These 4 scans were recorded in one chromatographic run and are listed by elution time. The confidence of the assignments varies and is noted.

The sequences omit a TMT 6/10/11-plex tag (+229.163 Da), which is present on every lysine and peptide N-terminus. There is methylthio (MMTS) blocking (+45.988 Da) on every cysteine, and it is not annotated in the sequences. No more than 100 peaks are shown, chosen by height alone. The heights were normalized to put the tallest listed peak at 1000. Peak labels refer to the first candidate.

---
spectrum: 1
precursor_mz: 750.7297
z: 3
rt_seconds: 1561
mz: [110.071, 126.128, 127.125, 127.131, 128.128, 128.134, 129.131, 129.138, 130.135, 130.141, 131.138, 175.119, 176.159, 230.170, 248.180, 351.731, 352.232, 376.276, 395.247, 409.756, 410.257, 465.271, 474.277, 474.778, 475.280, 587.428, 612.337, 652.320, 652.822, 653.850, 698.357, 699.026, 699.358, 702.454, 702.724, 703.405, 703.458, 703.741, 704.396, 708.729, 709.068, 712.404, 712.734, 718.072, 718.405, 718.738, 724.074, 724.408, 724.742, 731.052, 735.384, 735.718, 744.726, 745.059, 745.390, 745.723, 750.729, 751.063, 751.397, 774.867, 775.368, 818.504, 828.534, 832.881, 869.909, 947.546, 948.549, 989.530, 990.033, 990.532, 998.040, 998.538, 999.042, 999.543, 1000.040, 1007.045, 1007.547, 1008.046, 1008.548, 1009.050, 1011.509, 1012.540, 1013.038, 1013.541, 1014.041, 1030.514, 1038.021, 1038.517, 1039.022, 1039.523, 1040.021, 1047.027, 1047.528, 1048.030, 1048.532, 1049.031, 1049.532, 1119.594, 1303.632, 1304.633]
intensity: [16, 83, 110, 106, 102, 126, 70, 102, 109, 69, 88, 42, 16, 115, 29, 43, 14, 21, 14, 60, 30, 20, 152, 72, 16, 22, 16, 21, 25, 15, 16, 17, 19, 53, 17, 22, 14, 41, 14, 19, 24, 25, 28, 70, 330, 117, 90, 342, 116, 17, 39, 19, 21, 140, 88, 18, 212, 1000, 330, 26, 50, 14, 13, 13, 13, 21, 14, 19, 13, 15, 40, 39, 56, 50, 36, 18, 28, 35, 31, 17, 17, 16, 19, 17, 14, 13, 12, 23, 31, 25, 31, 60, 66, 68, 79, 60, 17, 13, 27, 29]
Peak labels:
mz,ion
175.119,y1
774.867,y12 2+
587.428,b1
702.454,b2
351.731,b2 2+
395.247,b3 2+
718.072,parent-H3PO4 3+
744.726,parent-H2O 3+
745.059,parent-NH3 3+
750.729,parent 3+
230.170,whole tag
126.128,reporter
127.125,reporter
127.131,reporter
128.128,reporter
128.134,reporter
129.131,reporter
129.138,reporter
130.135,reporter
130.141,reporter
131.138,reporter
352.232,b2 2+ 13C
703.458,b2 13C
745.390,parent-NH3 3+ 13C
745.723,parent-NH3 3+ 13C2
What it could be: {"KDSEPGSS[Phospho]ASFSKR": 0.30, "KDSEPGSSAS[Phospho]FSKR": 0.30, "KDSEPGS[Phospho]SASFSKR": 0.30}
Localization is not certain.

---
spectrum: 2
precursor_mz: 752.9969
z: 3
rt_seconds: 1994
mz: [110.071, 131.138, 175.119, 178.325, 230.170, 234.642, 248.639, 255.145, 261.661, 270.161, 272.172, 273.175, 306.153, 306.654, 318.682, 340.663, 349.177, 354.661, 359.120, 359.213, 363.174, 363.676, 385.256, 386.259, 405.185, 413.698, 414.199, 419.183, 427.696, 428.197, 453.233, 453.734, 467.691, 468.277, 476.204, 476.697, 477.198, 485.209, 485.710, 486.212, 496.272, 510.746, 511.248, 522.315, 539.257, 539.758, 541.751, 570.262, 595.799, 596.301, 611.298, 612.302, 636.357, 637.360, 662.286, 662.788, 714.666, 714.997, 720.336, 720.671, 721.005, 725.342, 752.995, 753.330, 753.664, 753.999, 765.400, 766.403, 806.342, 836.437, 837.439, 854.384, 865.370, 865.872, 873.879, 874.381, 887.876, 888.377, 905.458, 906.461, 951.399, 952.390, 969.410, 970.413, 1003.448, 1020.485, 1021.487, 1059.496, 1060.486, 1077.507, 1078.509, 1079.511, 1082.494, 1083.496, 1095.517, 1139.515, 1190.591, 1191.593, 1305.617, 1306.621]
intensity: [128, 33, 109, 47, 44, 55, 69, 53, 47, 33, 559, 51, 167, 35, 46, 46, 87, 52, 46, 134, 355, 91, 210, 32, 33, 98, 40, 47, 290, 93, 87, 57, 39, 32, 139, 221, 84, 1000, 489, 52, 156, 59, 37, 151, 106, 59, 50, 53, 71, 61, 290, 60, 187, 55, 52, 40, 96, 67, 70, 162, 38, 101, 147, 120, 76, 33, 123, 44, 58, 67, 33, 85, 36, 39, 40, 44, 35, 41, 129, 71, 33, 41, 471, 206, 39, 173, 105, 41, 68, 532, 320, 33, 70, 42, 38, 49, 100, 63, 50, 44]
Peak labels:
mz,ion
175.119,y1
272.172,y2
385.256,y3
522.315,y4
261.661,y4 2+
636.357,y5
318.682,y5 2+
765.400,y6
836.437,y7
359.213,b1
496.272,b2
248.639,b2 2+
611.298,b3
306.153,b3 2+
725.342,b4
363.174,b4 2+
854.384,b5
427.696,b5 2+
969.410,b6
485.209,b6 2+
1082.494,b7
541.751,b7 2+
1139.515,b8
570.262,b8 2+
255.145,y2-NH3
905.458,y8-H3PO4
453.233,y8-H3PO4 2+
1020.485,y9-H3PO4
510.746,y9-H3PO4 2+
1077.507,y10-H3PO4
539.257,y10-H3PO4 2+
1190.591,y11-H3PO4
595.799,y11-H3PO4 2+
1305.617,y12-H3PO4
354.661,b4-NH3 2+
419.183,b5-NH3 2+
951.399,b6-H2O
952.390,b6-NH3
476.204,b6-H2O 2+
476.697,b6-NH3 2+
662.286,b10-H3PO4 2+
887.876,b14-H3PO4 2+
468.277,a2
720.336,parent-H3PO4 3+
752.995,parent 3+
359.120,int. DNE
110.071,immonium H
230.170,whole tag
131.138,reporter
273.175,y2 13C
306.654,b3 2+ 13C
363.676,b4 2+ 13C
386.259,y3 13C
428.197,b5 2+ 13C
453.734,y8-H3PO4 2+ 13C
477.198,b6-NH3 2+ 13C
485.710,b6 2+ 13C
486.212,b6 2+ 13C2
511.248,y9-H3PO4 2+ 13C
539.758,y10-H3PO4 2+ 13C
596.301,y11-H3PO4 2+ 13C
612.302,b3 13C
637.360,y5 13C
662.788,b10-H3PO4 2+ 13C
720.671,parent-H3PO4 3+ 13C
721.005,parent-H3PO4 3+ 13C2
753.330,parent 3+ 13C
753.664,parent 3+ 13C2
753.999,parent 3+ 13C3
766.403,y6 13C
837.439,y7 13C
888.377,b14-H3PO4 2+ 13C
906.461,y8-H3PO4 13C
970.413,b6 13C
1021.487,y9-H3PO4 13C
1078.509,y10-H3PO4 13C
1079.511,y10-H3PO4 13C2
1083.496,b7 13C
1191.593,y11-H3PO4 13C
1306.621,y12-H3PO4 13C
What it could be: {"EHDNEDLGDS[Phospho]AENHLPR": 0.99}
Elemental formula: C86[13C]4H139N27[15N]O38P
Backbone bonds with an ion: 15 of 16
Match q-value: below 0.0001
Order taken from the database: D9-S10

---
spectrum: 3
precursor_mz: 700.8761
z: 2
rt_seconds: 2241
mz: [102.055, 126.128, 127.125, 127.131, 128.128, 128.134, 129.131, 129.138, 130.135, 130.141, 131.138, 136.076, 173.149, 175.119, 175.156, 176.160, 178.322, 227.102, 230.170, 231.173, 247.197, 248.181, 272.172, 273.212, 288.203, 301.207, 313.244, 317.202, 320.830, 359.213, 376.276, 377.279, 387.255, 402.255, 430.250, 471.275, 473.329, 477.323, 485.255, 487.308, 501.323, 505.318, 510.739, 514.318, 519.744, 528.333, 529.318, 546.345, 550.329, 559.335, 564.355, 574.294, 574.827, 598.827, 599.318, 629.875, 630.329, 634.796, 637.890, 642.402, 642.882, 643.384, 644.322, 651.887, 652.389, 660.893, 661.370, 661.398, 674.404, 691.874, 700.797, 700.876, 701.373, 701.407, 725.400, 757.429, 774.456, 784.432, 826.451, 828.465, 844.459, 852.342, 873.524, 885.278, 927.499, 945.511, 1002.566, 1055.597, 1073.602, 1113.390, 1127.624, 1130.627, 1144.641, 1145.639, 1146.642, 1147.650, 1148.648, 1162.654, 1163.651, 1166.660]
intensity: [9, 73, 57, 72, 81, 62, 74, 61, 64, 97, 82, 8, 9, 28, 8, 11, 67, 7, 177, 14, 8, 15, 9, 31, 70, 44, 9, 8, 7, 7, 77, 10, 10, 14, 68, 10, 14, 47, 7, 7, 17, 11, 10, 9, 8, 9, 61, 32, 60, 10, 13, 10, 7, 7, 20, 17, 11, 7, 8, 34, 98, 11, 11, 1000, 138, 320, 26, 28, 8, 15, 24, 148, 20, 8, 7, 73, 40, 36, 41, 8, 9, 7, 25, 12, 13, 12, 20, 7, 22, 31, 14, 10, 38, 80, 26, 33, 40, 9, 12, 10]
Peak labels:
mz,ion
376.276,y1
477.323,y2
644.322,y3
301.207,b1
430.250,b2
529.318,b3
642.402,b4
757.429,b5
546.345,y3-H3PO4
661.370,y4-H3PO4
774.456,y5-H3PO4
873.524,y6-H3PO4
1002.566,y7-H3PO4
826.451,b6-H3PO4
927.499,b7-H3PO4
273.212,a1
402.255,a2
501.323,a3
651.887,parent-H3PO4 2+
691.874,parent-H2O 2+
700.876,parent 2+
102.055,immonium E
230.170,whole tag
126.128,reporter
127.125,reporter
127.131,reporter
128.128,reporter
128.134,reporter
129.131,reporter
129.138,reporter
130.135,reporter
130.141,reporter
131.138,reporter
231.173,whole tag 13C
377.279,y1 13C
652.389,parent-H3PO4 2+ 13C
701.373,parent 2+ 13C
What it could be: {"AEVLDS[Phospho]TK": 0.99}
Elemental formula: C52[13C]8H104N11[15N]2O22P
Backbone bonds with an ion: 7 of 7
Order taken from the database: none

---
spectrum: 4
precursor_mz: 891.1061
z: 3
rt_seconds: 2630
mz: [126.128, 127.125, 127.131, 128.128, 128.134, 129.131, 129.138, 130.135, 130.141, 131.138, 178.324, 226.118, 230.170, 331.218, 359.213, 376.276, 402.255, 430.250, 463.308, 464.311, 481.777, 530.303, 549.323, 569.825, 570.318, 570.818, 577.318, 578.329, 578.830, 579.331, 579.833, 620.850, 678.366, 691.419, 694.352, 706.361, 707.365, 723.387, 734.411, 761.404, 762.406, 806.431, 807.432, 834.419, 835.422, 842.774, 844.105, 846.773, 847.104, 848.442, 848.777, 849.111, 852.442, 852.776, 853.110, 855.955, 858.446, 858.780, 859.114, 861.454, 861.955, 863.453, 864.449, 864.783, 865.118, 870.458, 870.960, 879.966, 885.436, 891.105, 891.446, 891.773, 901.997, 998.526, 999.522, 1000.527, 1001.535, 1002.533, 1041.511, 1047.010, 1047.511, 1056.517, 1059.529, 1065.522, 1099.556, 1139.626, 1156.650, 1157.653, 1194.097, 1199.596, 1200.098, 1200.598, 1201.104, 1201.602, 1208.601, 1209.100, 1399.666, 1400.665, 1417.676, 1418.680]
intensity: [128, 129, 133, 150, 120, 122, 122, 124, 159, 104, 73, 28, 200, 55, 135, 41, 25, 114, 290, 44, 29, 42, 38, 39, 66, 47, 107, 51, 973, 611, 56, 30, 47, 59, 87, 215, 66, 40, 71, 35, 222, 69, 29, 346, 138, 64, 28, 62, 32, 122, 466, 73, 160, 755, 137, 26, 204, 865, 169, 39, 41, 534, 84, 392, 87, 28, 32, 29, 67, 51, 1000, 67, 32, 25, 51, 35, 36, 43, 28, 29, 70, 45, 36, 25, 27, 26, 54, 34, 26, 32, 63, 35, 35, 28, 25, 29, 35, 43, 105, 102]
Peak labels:
mz,ion
376.276,y1
463.308,y2
578.329,y3
691.419,y4
481.777,y6 2+
530.303,y7 2+
1156.650,y8
578.830,y8 2+
359.213,b1
430.250,b2
577.318,b3
706.361,b4
834.419,b5
1059.529,b7
1139.626,y8-NH3
569.825,y8-H2O 2+
570.318,y8-NH3 2+
870.458,y14-H3PO4 2+
1041.511,b7-H2O
1417.676,b11-H3PO4
331.218,a1
402.255,a2
549.323,a3
678.366,a4
858.446,parent-H3PO4 3+
885.436,parent-NH3 3+
891.105,parent 3+
694.352,int. PPRDLD
230.170,whole tag
126.128,reporter
127.125,reporter
127.131,reporter
128.128,reporter
128.134,reporter
129.131,reporter
129.138,reporter
130.135,reporter
130.141,reporter
131.138,reporter
464.311,y2 13C
570.818,y8-NH3 2+ 13C
579.331,y8 2+ 13C
579.833,y8 2+ 13C2
707.365,b4 13C
835.422,b5 13C
870.960,y14-H3PO4 2+ 13C
1157.653,y8 13C
1418.680,b11-H3PO4 13C
What it could be: {"EAFEQPQTSST[Phospho]PPRDLDSK": 0.90, "EAFEQPQTSS[Phospho]TPPRDLDSK": 0.05}
Localization is not certain.
Elemental formula: C106[13C]8H182N27[15N]2O42P
Backbone bonds with an ion: 13 of 18
Order taken from the database: P6-Q7, T8-T11, R14-D15

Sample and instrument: Sample source (organism): Mus musculus. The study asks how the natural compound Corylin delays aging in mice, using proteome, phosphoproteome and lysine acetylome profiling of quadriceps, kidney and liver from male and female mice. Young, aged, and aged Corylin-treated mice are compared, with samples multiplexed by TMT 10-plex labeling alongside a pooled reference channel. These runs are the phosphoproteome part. Recorded for this sample: strain: C57BL/6J; material: quadriceps muscle; extract: TiO2 phosphopeptide enrichment (acetyl-lysine flow-through); sex: male; mixed groups: young, aged, aged + Corylin, pooled reference. Proteolysis was carried out with trypsin. The mass spectrometer was Orbitrap Fusion Lumos.